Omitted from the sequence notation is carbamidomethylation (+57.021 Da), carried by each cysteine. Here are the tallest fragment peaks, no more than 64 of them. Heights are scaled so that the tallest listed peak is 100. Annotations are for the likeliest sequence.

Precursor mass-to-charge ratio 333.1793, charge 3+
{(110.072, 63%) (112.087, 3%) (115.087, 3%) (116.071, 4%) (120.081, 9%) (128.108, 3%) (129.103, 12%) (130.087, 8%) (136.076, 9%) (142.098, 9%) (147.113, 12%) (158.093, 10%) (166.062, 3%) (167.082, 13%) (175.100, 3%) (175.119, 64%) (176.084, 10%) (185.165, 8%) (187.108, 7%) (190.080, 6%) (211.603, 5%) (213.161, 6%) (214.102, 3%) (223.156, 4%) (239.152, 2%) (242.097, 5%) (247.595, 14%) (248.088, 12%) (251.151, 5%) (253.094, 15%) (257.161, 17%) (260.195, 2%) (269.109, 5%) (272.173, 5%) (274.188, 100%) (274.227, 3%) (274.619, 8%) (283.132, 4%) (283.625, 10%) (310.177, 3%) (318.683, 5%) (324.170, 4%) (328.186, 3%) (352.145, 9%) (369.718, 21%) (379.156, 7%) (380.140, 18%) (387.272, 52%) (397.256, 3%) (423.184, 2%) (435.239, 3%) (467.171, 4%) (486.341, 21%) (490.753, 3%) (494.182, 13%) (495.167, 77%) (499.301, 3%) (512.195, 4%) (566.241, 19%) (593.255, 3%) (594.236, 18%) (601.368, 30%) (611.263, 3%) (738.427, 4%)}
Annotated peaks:
175.12 → y1+
274.19 → y2+
387.27 → y3+
486.34 → y4+
601.37 → y5+
738.43 → y6+
369.72 → y6++
435.24 → y7++
512.20 → b4+
611.26 → b5+
158.09 → y1-NH3+
257.16 → y2-NH3+
242.10 → b2-H2O+
379.16 → b3-H2O+
380.14 → b3-NH3+
190.08 → b3-H2O++
494.18 → b4-H2O+
495.17 → b4-NH3+
247.60 → b4-H2O++
248.09 → b4-NH3++
593.26 → b5-H2O+
594.24 → b5-NH3+
185.17 → internal VI-CO
213.16 → internal VI
253.09 → internal HD
269.11 → internal MH
328.19 → internal DVI
110.07 → Imm-H
112.09 → Imm-R-NH3
Top candidate: QMHDVIVR (very strong)
Modifications: none; Molecular formula: C42H72N14O12S; Bond coverage: 7 of 7; Source protein: Sepiapterin reductase (Spr, C0STP8); Location: 80-87; Precursor neutral mass: 996.516 Da; Order not fixed by the main ion series: none

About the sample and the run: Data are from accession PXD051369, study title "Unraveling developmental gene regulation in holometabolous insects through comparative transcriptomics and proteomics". Material from Bombyx mori was analysed. Sample conditions: material: whole animal; time: pupa, day 3 post-pupation; stage: pupa. Enzymatic digestion was performed using trypsin. The measurements used Orbitrap Exploris 480 as the mass spectrometer and HCD for fragmentation.